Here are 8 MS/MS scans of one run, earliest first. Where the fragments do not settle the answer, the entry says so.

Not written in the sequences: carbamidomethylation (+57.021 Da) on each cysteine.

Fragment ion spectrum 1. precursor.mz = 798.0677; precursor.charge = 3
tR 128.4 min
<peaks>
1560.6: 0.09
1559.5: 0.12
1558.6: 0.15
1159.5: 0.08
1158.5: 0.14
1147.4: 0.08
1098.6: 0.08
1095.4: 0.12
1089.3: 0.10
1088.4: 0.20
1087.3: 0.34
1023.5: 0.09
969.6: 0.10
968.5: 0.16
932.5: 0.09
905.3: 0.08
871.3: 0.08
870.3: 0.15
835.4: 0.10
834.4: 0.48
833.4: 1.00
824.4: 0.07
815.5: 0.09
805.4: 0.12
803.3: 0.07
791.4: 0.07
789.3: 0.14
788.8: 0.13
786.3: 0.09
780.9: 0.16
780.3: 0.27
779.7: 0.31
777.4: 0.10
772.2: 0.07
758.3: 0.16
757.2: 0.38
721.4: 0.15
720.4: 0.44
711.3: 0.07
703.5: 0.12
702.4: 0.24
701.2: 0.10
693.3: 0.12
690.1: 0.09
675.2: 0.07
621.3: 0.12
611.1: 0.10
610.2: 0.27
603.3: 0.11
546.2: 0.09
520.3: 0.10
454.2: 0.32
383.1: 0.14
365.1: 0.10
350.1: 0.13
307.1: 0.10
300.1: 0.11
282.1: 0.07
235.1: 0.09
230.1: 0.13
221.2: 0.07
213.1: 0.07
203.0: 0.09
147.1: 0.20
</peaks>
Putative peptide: HLVGLTVIPDSTAGCIFGVM(ox)CK selected as M+1
Estimated confidence: 99%
Lower-ranked matches: none in contention
Molecular formula: C104H171N27O31S3 | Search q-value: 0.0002 | Taxon: Mus musculus
Assignments: 833.4 b8, 834.4 b8 isotope, 720.4 b7, 757.2 y6, 1087.3 y9, 454.2 y3, 779.7 y14^2, 610.2 y5, 702.4 b7-H2O, 1088.4 y9 isotope, 147.1 y1, 758.3 y6 isotope, 1558.6 y14, 870.3 y7, 721.4 b7 isotope, 1158.5 y10, 350.1 b3, 621.3 b6, 703.5 b7-H2O isotope, 1559.5 y14 isotope, 603.3 b6-H2O, 307.1 y2, 611.1 y5 isotope, 520.3 b5, 815.5 b8-H2O, 871.3 y7 isotope, 1159.5 y10 isotope

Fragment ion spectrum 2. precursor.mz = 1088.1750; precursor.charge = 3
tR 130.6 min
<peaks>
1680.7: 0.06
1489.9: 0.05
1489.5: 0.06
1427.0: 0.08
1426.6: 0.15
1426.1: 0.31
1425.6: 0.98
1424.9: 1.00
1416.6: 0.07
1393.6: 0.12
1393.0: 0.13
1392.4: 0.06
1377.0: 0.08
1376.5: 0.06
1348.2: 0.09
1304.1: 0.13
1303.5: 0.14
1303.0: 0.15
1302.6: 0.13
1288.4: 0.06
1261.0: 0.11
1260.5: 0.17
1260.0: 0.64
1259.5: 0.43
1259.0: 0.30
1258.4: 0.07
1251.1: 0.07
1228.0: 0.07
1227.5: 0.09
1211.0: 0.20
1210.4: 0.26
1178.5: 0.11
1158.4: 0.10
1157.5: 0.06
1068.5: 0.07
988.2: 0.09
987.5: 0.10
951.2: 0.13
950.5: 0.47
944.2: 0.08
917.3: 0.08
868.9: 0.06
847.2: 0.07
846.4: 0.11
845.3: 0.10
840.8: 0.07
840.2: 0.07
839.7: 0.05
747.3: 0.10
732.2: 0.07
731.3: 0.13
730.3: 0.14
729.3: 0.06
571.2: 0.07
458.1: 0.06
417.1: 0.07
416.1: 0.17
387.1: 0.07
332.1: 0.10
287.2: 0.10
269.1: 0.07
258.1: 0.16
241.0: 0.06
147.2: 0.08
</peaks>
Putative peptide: ASQEPFSPAEDVM(ox)ETDLLEGLAAN(deam)QDRPSK
Estimated confidence: 20%
Lower-ranked matches: ASQEPFSPAEDVM(ox)ETDLLEGLAANQ(deam)DRPSK - 15%; anything else - 65%
The site of the modification is ambiguous.
Assignments for the leading candidate: 1259.0 y23^2, 1210.4 y22^2, 416.1 b4, 730.3 y6, 1302.6 y24^2, 845.3 y7, 747.3 b7, 287.2 b3, 987.5 y9, 147.2 y1, 269.1 b3-H2O, 1157.5 y11, 729.3 b7-H2O

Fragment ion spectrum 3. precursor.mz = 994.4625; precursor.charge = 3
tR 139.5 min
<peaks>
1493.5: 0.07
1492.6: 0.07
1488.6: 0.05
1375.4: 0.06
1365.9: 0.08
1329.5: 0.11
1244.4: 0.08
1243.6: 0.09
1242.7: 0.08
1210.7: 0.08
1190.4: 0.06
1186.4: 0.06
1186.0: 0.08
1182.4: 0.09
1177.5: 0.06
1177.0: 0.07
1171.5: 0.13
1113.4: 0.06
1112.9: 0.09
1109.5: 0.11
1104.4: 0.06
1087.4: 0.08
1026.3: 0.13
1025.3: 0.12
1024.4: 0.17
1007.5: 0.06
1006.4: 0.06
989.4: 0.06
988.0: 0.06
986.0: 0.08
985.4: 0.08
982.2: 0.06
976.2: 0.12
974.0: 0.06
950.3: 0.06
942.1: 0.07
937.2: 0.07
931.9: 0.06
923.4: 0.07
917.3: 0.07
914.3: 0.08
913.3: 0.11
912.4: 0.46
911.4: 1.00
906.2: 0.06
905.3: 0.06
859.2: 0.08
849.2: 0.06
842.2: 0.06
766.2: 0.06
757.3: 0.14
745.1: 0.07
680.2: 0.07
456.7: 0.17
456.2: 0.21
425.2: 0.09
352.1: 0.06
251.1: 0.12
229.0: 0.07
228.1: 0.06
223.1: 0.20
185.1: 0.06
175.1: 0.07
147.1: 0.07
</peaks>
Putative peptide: SYTSGNFTLM(ox)QEIYSAFLPGGCDHLR selected as M+1
Estimated confidence: 95%
Lower-ranked matches: none in contention
Molecular formula: C131H194N34O42S2 | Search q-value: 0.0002 | Taxon: Mus musculus
Assignments: 911.4 y8, 912.4 y8 isotope, 456.2 y8^2, 223.1 a2, 1024.4 y9, 757.3 y6 or b7, 1026.3 b18-H2O^2, 1171.5 y10, 1025.3 y9 isotope, 251.1 b2, 1329.5 y12, 1112.9 b20^2 or y19^2, 1243.6 y21^2, 425.2 y3, 1365.9 y24^2, 1186.0 y20^2, 1492.6 y13, 175.1 y1, 1177.0 y20-H2O^2, 1493.5 y13 isotope, 1375.4 b12, 352.1 b3, 1007.5 y9-NH3, 1006.4 y9-H2O, 931.9 y16^2, 1488.6 b13

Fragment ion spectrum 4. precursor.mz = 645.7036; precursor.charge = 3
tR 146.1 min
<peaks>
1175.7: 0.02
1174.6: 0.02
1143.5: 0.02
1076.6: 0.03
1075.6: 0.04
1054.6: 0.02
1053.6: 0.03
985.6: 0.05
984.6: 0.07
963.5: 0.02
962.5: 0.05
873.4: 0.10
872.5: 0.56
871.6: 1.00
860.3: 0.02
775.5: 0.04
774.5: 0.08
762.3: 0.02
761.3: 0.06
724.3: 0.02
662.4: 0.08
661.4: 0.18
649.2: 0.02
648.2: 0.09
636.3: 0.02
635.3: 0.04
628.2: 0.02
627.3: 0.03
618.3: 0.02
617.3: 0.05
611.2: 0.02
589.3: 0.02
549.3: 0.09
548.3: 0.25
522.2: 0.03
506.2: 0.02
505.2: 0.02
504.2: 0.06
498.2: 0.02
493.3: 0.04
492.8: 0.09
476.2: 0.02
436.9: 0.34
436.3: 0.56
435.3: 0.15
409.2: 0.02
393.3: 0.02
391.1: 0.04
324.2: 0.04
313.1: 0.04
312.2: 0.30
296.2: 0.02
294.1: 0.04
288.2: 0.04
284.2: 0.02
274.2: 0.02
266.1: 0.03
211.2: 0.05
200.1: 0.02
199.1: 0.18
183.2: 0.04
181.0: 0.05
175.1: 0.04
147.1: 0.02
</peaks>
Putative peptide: ISAIHILDVLVLN(deam)GSDVR
Estimated confidence: 95%
Lower-ranked matches: none in contention
Molecular formula: C86H147N23O27 | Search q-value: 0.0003 | Taxon: Mus musculus
Assignments: 648.2 y6, 761.3 y7, 504.2 b5-H2O, 962.5 b9, 617.3 b6-H2O, 635.3 b6, 1075.6 b10, 175.1 y1, 522.2 b5, 1076.6 b10 isotope, 963.5 b9 isotope, 476.2 y4, 649.2 y6 isotope, 618.3 b6-H2O isotope, 762.3 y7 isotope, 505.2 b5-H2O isotope, 1174.6 b11, 1175.7 b11 isotope

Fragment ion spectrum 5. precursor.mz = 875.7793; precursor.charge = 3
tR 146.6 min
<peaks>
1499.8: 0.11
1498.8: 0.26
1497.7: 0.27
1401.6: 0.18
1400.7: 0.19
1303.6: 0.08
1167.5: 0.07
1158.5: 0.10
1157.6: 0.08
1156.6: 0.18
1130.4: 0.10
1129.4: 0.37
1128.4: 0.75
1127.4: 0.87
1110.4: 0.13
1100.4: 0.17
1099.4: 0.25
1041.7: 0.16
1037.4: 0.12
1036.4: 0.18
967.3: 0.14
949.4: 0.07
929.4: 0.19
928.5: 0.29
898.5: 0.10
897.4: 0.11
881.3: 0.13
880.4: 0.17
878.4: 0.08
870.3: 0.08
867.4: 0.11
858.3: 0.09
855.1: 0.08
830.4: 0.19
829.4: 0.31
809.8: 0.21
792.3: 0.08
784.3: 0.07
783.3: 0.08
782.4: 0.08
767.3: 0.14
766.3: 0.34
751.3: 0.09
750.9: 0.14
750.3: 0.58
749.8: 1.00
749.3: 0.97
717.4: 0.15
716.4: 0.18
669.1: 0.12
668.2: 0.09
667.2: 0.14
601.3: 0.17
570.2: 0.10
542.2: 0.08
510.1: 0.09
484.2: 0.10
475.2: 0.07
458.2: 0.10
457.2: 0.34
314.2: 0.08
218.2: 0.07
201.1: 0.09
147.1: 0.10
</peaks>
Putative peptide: RFESFVNSCPPFDIVIDGLNVAK selected as M+1
Estimated confidence: 99%
Lower-ranked matches: none in contention
Molecular formula: C119H182N30O35S | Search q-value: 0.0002 | Taxon: Mus musculus
Assignments: 749.8 y14^2, 1127.4 b9, 1128.4 b9 isotope, 766.3 b6, 829.4 y8, 928.5 y9, 1497.7 y14, 1498.8 y14 isotope, 929.4 y9 isotope, 830.4 y8 isotope, 1400.7 y13, 1401.6 y13 isotope, 716.4 y7, 1156.6 y11, 880.4 b7, 601.3 y6, 1041.7 y10, 667.2 b5, 967.3 b8, 767.3 b6 isotope, 1110.4 b9-NH3, 484.2 b8^2, 147.1 y1, 201.1 y2-NH3, 783.3 b13-H2O^2, 1157.6 y11 isotope, 792.3 b13^2, 475.2 b8-H2O^2, 218.2 y2, 949.4 b8-H2O

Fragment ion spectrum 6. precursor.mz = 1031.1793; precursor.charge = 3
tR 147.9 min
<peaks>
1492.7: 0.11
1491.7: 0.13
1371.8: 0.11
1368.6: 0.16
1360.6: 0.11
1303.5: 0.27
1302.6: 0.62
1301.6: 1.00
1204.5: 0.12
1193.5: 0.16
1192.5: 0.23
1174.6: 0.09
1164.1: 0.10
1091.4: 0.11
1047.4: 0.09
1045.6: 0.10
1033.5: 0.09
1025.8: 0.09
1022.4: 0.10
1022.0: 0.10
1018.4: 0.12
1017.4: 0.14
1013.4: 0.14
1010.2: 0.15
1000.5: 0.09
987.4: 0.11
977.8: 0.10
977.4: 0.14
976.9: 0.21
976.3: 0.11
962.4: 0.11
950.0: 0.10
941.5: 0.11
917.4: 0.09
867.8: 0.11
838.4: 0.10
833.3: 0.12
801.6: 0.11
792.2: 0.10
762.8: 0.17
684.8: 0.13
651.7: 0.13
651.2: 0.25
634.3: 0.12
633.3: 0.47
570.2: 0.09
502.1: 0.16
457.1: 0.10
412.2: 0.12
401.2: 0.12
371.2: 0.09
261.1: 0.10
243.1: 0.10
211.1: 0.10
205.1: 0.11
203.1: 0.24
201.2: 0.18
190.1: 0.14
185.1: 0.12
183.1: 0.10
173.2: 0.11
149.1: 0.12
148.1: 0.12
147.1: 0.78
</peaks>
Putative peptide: TVISPGFTEIM(ox)PWQSVPLEESLPTCQK selected as M+1
Estimated confidence: 75%
Lower-ranked matches: TVISP(ox)GFTEIMPWQSVPLEESLPTCQK selected as M+1 - 15%
The site of the modification is ambiguous.
Taxon: Mus musculus
Assignments for the leading candidate: 1301.6 y11, 147.1 y1, 1302.6 y11 isotope, 633.3 y5, 651.2 y11^2, 1192.5 b11, 201.2 b2, 1193.5 b11 isotope, 1204.5 y10, 833.3 y7, 401.2 b4, 634.3 y5 isotope, 173.2 a2, 962.4 y8, 1091.4 y9, 1045.6 b10, 1164.1 b21-H2O^2, 183.1 b2-H2O, 950.0 y16^2, 1174.6 b11-H2O, 1000.5 b18^2

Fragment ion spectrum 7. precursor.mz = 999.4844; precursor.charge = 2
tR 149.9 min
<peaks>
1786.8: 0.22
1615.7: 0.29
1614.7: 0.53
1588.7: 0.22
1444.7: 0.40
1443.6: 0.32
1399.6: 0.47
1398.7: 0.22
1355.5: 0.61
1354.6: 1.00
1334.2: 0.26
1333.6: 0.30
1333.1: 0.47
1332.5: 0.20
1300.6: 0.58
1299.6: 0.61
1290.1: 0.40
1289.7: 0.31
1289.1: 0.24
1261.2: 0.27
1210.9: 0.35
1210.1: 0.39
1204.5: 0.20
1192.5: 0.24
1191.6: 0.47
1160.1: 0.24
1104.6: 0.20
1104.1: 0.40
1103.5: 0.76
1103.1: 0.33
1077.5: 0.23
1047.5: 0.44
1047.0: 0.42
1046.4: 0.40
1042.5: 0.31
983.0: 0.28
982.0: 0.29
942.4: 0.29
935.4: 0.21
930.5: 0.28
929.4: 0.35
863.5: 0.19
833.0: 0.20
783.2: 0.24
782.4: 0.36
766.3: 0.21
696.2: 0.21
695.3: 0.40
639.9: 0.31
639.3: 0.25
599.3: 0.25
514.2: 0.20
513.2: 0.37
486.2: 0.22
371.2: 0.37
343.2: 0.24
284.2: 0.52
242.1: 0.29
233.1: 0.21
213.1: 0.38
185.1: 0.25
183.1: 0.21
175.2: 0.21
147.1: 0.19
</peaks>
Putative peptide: ATENDIYNFFSPLN(deam)PVR
Estimated confidence: 95%
Lower-ranked matches: none in contention
Molecular formula: C91H132N22O29 | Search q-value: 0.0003
Assignments: 1354.6 y11, 1355.5 y11 isotope, 284.2 b3-H2O, 1399.6 b12, 1191.6 y10, 371.2 y3, 513.2 b5-H2O, 599.3 y5, 1192.5 y10 isotope, 1077.5 y9, 486.2 y4, 766.3 y7-NH3, 175.2 y1

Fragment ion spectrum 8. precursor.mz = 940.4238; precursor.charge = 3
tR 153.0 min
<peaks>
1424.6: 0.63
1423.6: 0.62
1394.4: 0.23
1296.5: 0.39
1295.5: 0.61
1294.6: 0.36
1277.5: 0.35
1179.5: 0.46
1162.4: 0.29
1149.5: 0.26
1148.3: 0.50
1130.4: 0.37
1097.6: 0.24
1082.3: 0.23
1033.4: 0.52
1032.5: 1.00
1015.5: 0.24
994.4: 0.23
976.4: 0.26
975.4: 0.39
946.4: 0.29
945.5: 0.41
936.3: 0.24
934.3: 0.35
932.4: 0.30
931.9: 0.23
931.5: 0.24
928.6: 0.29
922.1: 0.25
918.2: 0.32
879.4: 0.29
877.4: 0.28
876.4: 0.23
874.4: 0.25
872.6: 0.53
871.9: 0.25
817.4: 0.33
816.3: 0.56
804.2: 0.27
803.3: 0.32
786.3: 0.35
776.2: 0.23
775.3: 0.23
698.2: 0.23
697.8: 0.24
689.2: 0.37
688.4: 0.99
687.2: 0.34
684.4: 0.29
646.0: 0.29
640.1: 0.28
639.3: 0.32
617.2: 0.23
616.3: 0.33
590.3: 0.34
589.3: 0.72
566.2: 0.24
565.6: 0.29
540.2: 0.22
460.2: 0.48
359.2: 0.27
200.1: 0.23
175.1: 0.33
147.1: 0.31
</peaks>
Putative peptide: QEGNQM(ox)VEESFVEDFSEQVETAIR selected as M+2
Estimated confidence: 99%
Lower-ranked matches: none in contention
Molecular formula: C118H181N31O47S | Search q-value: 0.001 | Taxon: Mus musculus
Assignments: 1032.5 y9, 688.4 y6, 589.3 y5, 1424.6 y12 isotope, 1423.6 y12, 1295.5 b11, 816.3 y7, 1033.4 y9 isotope, 1148.3 b10, 460.2 y4, 1179.5 y10, 945.5 y8, 1296.5 b11 isotope, 1130.4 b10-H2O, 689.2 y6 isotope, 1294.6 y11, 786.3 b7-NH3, 1277.5 b11-H2O, 687.2 b6-NH3, 590.3 y5 isotope, 175.1 y1, 817.4 y7 isotope, 803.3 b7, 932.4 b8, 879.4 y15^2, 946.4 y8 isotope, 359.2 y3, 1149.5 b10 isotope, 697.8 b12^2, 1015.5 y9-NH3, 775.3 a7, 540.2 b5-NH3

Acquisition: Taxonomy: Mus musculus. The proteins underwent trypsin digestion. MS/MS on Orbitrap Fusion Lumos, fragmentation by HCD. Fragment masses are of low resolution, good to about 0.5 m/z.